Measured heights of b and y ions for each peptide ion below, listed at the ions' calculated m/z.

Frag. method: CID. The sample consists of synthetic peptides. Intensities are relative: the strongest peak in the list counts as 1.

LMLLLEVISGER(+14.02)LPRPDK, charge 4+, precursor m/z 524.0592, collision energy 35
BEGIN PEAKS
- 245.1318 | 0.05 <b2>
- 358.2159 | 0.01 <b3>
- 503.9510 | 0.02 <y13+++>
- 541.3093 | 0.07 <y9++>
- 579.3403 | 0.13 <y15+++>
- 584.3840 | 0.01 <b5>
- 617.0350 | 1.00 <y16+++>
- 641.3673 | 0.02 <y11++>
- 660.7152 | 0.14 <y17+++>
- 684.8996 | 0.02 <b12++>
- 690.9016 | 0.02 <y12++>
- 755.4229 | 0.02 <y13++>
- 812.4950 | 0.04 <b7>
END PEAKS

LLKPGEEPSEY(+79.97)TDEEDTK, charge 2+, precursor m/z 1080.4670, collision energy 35
BEGIN PEAKS
- 355.2704 | 0.01 <b3>
- 363.1874 | 0.07 <y3>
- 452.3231 | 0.04 <b4>
- 476.2609 | 0.01 <b9++>
- 492.2300 | 0.04 <y4>
- 509.3446 | 0.03 <b5>
- 540.7822 | 0.15 <b10++>
- 605.2134 | 0.01 <y9++>
- 621.2726 | 0.26 <y5>
- 638.3872 | 0.11 <b6>
- 648.7294 | 0.05 <y10++>
- 662.2971 | 0.06 <b11++>
- 697.2558 | 0.04 <y11++>
- 712.8209 | 0.06 <b12++>
- 736.2996 | 0.07 <y6>
- 761.7771 | 0.07 <y12++>
- 767.4298 | 0.41 <b7>
- 826.2984 | 0.03 <y13++>
- 837.3472 | 0.03 <y7>
- 854.8091 | 0.11 <y14++>
- 864.4825 | 0.07 <b8>
- 899.3770 | 0.05 <b15++>
- 903.3355 | 1.00 <y15++>
- 951.5146 | 0.03 <b9>
- 956.8904 | 0.26 <b16++>
- 967.3830 | 0.76 <y16++>
- 1007.4142 | 0.12 <b17++>
- 1023.9250 | 0.12 <y17++>
- 1209.4194 | 0.10 <y9>
- 1296.4515 | 0.19 <y10>
- 1323.5868 | 0.03 <b11>
- 1393.5043 | 0.92 <y11>
- 1424.6345 | 0.09 <b12>
- 1522.5469 | 0.10 <y12>
- 1539.6615 | 0.15 <b13>
- 1668.7041 | 0.10 <b14>
- 1708.6110 | 0.21 <y14>
- 1797.7466 | 0.18 <b15>
- 1805.6637 | 0.81 <y15>
- 1912.7736 | 0.28 <b16>
END PEAKS

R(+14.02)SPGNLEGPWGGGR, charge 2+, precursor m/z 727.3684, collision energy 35
BEGIN PEAKS
- 258.1561 | 0.04 <b2>
- 343.6721 | 0.01 <y7++>
- 346.1833 | 0.03 <y4>
- 408.1934 | 0.02 <y8++>
- 464.7354 | 0.01 <y9++>
- 521.7569 | 0.02 <y10++>
- 526.2732 | 0.05 <b5>
- 532.2626 | 0.03 <y5>
- 554.7803 | 0.01 <b10++>
- 583.2911 | 0.03 <b11++>
- 598.7940 | 0.13 <y12++>
- 611.8018 | 0.05 <b12++>
- 629.3154 | 0.07 <y6>
- 639.3573 | 0.05 <b6>
- 640.3126 | 0.05 <b13++>
- 642.3100 | 0.06 <y13++>
- 686.3369 | 1.00 <y7>
- 768.3999 | 0.66 <b7>
- 815.3795 | 0.10 <y8>
- 825.4213 | 0.13 <b8>
- 928.4636 | 0.07 <y9>
- 1042.5065 | 0.02 <y10>
- 1099.5280 | 0.05 <y11>
- 1108.5535 | 0.10 <b10>
- 1165.5748 | 0.04 <b11>
- 1196.5807 | 0.44 <y12>
- 1222.5963 | 0.04 <b12>
- 1279.6178 | 0.06 <b13>
- 1283.6127 | 0.09 <y13>
END PEAKS

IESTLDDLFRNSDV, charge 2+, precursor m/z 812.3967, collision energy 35
BEGIN PEAKS
- 243.1339 | 0.02 <b2>
- 330.1660 | 0.02 <b3>
- 431.2137 | 0.02 <b4>
- 434.1881 | 0.09 <y4>
- 483.2380 | 0.03 <y8++>
- 540.7515 | 0.02 <y9++>
- 544.2977 | 0.04 <b5>
- 590.2892 | 0.41 <y5>
- 595.8062 | 0.01 <b10++>
- 597.2935 | 0.04 <y10++>
- 647.8173 | 0.32 <y11++>
- 652.8277 | 0.06 <b11++>
- 659.3246 | 0.08 <b6>
- 691.3333 | 0.07 <y12++>
- 696.3437 | 0.34 <b12++>
- 737.3577 | 0.46 <y6>
- 753.8572 | 1.00 <b13++>
- 755.8546 | 0.09 <y13++>
- 774.3516 | 0.11 <b7>
- 850.4418 | 0.10 <y7>
- 887.4357 | 0.07 <b8>
- 965.4687 | 0.15 <y8>
- 1034.5040 | 0.11 <b9>
- 1080.4956 | 0.35 <y9>
- 1190.6052 | 0.22 <b10>
- 1193.5797 | 0.08 <y10>
- 1294.6273 | 0.25 <y11>
- 1304.6481 | 0.05 <b11>
- 1381.6594 | 0.18 <y12>
- 1391.6802 | 0.03 <b12>
END PEAKS

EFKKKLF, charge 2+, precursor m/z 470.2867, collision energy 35
BEGIN PEAKS
- 166.0863 | 0.15 <y1>
- 268.1837 | 0.02 <y4++>
- 277.1183 | 0.05 <b2>
- 279.1703 | 0.21 <y2>
- 332.2312 | 0.14 <y5++>
- 387.7473 | 0.50 <b6++>
- 405.7654 | 1.00 <y6++>
- 407.2653 | 0.24 <y3>
- 533.3082 | 0.05 <b4>
- 535.3602 | 0.29 <y4>
- 661.4032 | 0.15 <b5>
- 663.4552 | 0.22 <y5>
- 774.4872 | 0.10 <b6>
- 810.5236 | 0.01 <y6>
END PEAKS

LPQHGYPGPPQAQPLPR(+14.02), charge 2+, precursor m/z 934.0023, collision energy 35
BEGIN PEAKS
- 476.2616 | 0.03 <b4>
- 496.3242 | 0.06 <y4>
- 509.2956 | 0.01 <y9++>
- 533.2831 | 0.03 <b5>
- 586.7960 | 0.04 <b11++>
- 624.3828 | 0.02 <y5>
- 667.8644 | 0.13 <y12++>
- 695.4199 | 0.02 <y6>
- 696.3464 | 0.38 <b6>
- 764.9046 | 0.19 <y14++>
- 828.9339 | 0.05 <y15++>
- 850.4206 | 0.06 <b8>
- 877.4603 | 0.11 <y16++>
- 920.5312 | 0.02 <y8>
- 1017.5840 | 0.10 <y9>
- 1074.6055 | 0.04 <y10>
- 1171.6582 | 1.00 <y11>
- 1172.5847 | 0.26 <b11>
- 1243.6218 | 0.03 <b12>
- 1334.7216 | 0.06 <y12>
- 1371.6804 | 0.07 <b13>
- 1391.7430 | 0.17 <y13>
- 1528.8019 | 0.04 <y14>
- 1581.8173 | 0.03 <b15>
- 1656.8605 | 0.01 <y15>
END PEAKS

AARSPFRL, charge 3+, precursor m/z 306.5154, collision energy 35
BEGIN PEAKS
- 143.0815 | 0.04 <b2>
- 193.6110 | 0.03 <b4++>
- 242.1373 | 0.11 <b5++>
- 266.6657 | 0.13 <y4++>
- 288.2030 | 0.09 <y2>
- 299.1826 | 0.01 <b3>
- 315.6715 | 0.02 <b6++>
- 386.2146 | 0.07 <b4>
- 388.2323 | 0.44 <y6++>
- 393.7221 | 0.06 <b7++>
- 423.7509 | 1.00 <y7++>
- 435.2714 | 0.12 <y3>
- 532.3242 | 0.04 <y4>
END PEAKS

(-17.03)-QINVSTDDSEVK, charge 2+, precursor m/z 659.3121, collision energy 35
BEGIN PEAKS
- 225.1234 | 0.07 <b2>
- 246.1812 | 0.02 <y2>
- 339.1663 | 0.26 <b3>
- 375.2238 | 0.07 <y3>
- 438.2347 | 0.42 <b4>
- 462.2558 | 0.03 <y4>
- 490.2326 | 0.08 <y9++>
- 525.2667 | 0.09 <b5>
- 547.2540 | 0.06 <y10++>
- 577.2828 | 0.04 <y5>
- 603.7961 | 0.03 <y11++>
- 626.3144 | 0.20 <b6>
- 692.3098 | 0.09 <y6>
- 741.3414 | 0.01 <b7>
- 793.3574 | 0.15 <y7>
- 856.3683 | 0.02 <b8>
- 880.3894 | 1.00 <y8>
- 943.4003 | 0.02 <b9>
- 979.4578 | 0.03 <y9>
- 1072.4429 | 0.02 <b10>
- 1171.5114 | 0.11 <b11>
END PEAKS

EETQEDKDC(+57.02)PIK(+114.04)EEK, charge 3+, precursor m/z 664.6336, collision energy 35
BEGIN PEAKS
- 259.0925 | 0.07 <b2>
- 276.1554 | 0.24 <y2>
- 324.1716 | 0.07 <y4++>
- 360.1401 | 0.03 <b3>
- 405.1980 | 0.12 <y3>
- 429.2400 | 1.00 <y6++>
- 430.6852 | 0.04 <b7++>
- 488.1987 | 0.32 <b4>
- 509.2553 | 0.87 <y7++>
- 566.7688 | 0.11 <y8++>
- 568.2141 | 0.06 <b9++>
- 617.2413 | 0.04 <b5>
- 630.8163 | 0.40 <y9++>
- 647.3359 | 0.86 <y4>
- 688.3297 | 0.64 <y10++>
- 732.2682 | 0.03 <b6>
- 752.8510 | 0.52 <y11++>
- 760.4199 | 0.15 <y5>
- 794.3514 | 0.04 <b12++>
- 816.8803 | 0.17 <y12++>
- 857.4727 | 0.97 <y6>
- 858.8727 | 0.51 <b13++>
- 860.3632 | 0.02 <b7>
- 867.4042 | 0.90 <y13++>
- 923.3940 | 0.10 <b14++>
- 931.9255 | 0.05 <y14++>
- 975.3901 | 0.05 <b8>
- 1017.5034 | 0.05 <y7>
- 1135.4208 | 0.05 <b9>
- 1345.5576 | 0.01 <b11>
END PEAKS